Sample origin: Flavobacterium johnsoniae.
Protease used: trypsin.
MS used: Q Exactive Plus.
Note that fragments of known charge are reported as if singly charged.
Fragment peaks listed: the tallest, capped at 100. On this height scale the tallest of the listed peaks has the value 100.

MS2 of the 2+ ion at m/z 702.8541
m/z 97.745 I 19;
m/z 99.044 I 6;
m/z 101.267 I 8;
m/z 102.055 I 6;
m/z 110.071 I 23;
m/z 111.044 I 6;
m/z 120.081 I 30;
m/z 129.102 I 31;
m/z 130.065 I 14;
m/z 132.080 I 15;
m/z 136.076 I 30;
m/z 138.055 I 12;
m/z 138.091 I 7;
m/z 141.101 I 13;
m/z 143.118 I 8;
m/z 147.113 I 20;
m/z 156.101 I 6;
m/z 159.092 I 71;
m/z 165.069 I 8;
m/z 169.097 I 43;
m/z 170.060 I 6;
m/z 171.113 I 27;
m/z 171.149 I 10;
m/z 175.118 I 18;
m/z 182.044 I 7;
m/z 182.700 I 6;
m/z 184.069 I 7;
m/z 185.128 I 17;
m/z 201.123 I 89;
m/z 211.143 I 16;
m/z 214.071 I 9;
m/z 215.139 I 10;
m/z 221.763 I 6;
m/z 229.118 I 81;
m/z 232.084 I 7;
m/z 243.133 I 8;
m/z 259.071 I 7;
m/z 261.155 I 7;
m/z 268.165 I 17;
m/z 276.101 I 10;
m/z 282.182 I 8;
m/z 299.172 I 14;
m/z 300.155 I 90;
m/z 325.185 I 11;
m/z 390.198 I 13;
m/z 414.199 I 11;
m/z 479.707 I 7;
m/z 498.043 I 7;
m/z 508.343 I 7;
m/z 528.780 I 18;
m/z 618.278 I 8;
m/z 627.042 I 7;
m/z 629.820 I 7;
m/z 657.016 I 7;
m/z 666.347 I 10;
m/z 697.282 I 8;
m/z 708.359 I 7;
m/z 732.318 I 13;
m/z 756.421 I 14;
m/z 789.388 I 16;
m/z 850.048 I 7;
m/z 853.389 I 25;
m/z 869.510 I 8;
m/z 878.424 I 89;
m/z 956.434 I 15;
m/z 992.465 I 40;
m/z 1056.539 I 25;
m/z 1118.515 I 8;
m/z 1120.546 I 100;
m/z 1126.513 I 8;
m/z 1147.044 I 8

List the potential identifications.
DIALNPDYLENK, probability 99%

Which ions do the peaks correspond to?
102.055 = Imm-E; 129.102 = y1-H2O; 136.076 = Imm-Y; 147.113 = y1; 201.123 = a2; 229.118 = b2; 261.155 = y2; 299.172 = int ALN; 300.155 = b3; 325.185 = int LNP; 390.198 = y3; 618.278 = int PDYLE; 666.347 = y5; 732.318 = int PDYLEN; 878.424 = y7; 992.465 = y8

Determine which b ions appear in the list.
b2 and b3.

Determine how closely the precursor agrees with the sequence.
The mass error is +0.3 ppm, as the calculated m/z is 702.8539.